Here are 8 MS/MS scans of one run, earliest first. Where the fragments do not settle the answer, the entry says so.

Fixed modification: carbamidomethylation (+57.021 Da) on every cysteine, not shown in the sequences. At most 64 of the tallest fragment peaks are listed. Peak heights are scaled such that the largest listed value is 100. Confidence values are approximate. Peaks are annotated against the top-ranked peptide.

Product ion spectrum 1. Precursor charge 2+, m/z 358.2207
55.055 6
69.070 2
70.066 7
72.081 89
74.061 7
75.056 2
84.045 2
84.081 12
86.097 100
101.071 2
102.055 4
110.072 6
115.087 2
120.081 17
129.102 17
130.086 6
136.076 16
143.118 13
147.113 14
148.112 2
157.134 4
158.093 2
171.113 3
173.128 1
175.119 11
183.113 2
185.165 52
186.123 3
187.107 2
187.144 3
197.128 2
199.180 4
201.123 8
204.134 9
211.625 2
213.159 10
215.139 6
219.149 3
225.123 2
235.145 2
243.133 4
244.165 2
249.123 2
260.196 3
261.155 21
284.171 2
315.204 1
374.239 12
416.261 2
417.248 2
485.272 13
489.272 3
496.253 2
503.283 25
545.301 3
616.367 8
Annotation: no assignments
Possible sequences: no peptide assigned
Neutral mass: 714.427 Da

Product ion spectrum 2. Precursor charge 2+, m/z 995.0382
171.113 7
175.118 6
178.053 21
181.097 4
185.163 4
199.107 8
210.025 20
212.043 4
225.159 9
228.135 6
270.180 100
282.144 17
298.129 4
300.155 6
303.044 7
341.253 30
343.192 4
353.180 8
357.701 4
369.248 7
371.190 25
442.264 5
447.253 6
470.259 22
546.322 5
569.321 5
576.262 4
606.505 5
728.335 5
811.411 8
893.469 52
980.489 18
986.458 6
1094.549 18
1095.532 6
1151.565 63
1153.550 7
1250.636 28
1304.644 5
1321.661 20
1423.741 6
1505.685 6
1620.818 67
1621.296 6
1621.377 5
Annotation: 175.118 is y1; 1151.565 is y10; 1250.636 is y11; 1321.661 is y12; 1620.818 is y15; 369.248 is b4; 1304.644 is y12-NH3; 341.253 is a4; 371.190 is internal AGEL
Possible sequences:
- LIAAGELAVLAAYTEGDRR (confidence 65%)
- anything else (confidence 35%)
Neutral mass: 1988.062 Da

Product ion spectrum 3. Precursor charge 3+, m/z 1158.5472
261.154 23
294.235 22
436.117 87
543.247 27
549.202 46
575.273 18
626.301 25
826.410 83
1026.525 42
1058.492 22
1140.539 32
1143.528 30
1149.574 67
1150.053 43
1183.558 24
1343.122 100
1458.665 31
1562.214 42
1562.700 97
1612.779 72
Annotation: no assignments
Possible sequences: no peptide assigned
Neutral mass: 3472.620 Da

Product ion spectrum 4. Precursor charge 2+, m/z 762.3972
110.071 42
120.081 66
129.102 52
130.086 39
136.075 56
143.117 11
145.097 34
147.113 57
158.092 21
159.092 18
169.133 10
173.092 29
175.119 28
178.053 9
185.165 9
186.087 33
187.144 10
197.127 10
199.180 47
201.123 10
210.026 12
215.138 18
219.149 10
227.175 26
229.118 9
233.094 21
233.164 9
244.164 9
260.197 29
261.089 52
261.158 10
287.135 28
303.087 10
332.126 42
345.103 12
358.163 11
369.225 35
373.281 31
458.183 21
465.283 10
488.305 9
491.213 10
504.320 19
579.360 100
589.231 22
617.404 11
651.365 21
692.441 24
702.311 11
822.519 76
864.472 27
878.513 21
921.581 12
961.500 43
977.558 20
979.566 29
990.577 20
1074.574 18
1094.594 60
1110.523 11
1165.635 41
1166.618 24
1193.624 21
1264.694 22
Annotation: no assignments
Possible sequences: unidentified
Neutral mass: 1522.780 Da

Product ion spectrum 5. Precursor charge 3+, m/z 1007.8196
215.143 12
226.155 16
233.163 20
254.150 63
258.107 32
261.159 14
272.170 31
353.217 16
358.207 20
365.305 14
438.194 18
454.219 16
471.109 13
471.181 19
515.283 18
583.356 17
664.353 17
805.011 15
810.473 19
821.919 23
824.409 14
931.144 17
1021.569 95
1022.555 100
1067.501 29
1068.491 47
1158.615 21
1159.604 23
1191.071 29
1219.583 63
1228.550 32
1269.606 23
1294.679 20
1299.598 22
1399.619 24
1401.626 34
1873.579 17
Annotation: no assignments
Possible sequences: no peptide assigned
Neutral mass: 3020.437 Da

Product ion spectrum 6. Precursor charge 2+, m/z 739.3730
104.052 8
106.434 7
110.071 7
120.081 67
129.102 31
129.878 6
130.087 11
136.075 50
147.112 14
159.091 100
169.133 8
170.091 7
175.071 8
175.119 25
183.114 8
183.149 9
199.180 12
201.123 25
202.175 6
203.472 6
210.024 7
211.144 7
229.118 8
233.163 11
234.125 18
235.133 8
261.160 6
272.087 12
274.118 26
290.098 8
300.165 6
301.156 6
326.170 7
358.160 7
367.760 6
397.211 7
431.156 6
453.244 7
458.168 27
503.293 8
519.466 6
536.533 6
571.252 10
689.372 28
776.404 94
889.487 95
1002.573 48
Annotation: 175.119 is y1; 503.293 is y4; 689.372 is y5; 776.404 is y6; 889.487 is y7; 1002.573 is y8; 290.098 is b3; 272.087 is b3-H2O; 458.168 is b4-H2O; 571.252 is b5-H2O; 175.071 is a2; 183.114 is internal LS-H2O; 201.123 is internal LS; 274.118 is internal SW; 159.091 is Imm-W
Possible sequences:
- DSSWLLSWTLNR (confidence 95%)
Mass error: -3.2 ppm
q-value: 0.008
Neutral mass: 1476.731 Da

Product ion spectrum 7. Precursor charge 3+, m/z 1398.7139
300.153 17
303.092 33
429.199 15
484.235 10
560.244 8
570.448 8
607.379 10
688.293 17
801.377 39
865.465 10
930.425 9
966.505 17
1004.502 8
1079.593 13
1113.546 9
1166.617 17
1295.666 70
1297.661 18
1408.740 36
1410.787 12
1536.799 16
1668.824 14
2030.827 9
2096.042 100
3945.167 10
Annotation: no assignments
Possible sequences: unknown
Neutral mass: 4193.120 Da

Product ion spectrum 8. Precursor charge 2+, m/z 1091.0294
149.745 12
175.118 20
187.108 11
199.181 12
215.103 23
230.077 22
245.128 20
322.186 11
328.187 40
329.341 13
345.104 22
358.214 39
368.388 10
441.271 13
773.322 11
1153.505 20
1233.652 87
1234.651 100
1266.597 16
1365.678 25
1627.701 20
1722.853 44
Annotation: 175.118 is y1; 1153.505 is y11; 1266.597 is y12; 1627.701 is y15; 215.103 is b2; 328.187 is b3; 441.271 is b4; 187.108 is a2
Possible sequences:
- DVLIIDDMISSGESMIDTAR (confidence 90%)
Mass error: +4.7 ppm
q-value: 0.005
Neutral mass: 2180.044 Da

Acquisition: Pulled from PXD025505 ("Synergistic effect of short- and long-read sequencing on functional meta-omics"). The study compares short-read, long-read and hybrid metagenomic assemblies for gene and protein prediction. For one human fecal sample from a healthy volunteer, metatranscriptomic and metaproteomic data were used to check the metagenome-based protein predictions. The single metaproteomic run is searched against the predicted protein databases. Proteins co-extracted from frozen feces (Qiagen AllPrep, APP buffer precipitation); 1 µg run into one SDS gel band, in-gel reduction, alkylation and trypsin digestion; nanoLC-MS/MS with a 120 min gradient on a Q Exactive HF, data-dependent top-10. Experimental condition: organism: human gut metagenome; material: feces; clinical group: healthy; extract: protein fraction from sequential DNA/RNA/protein extraction, in-gel tryptic digest. The sample was digested using trypsin. The instrument was Q Exactive HF.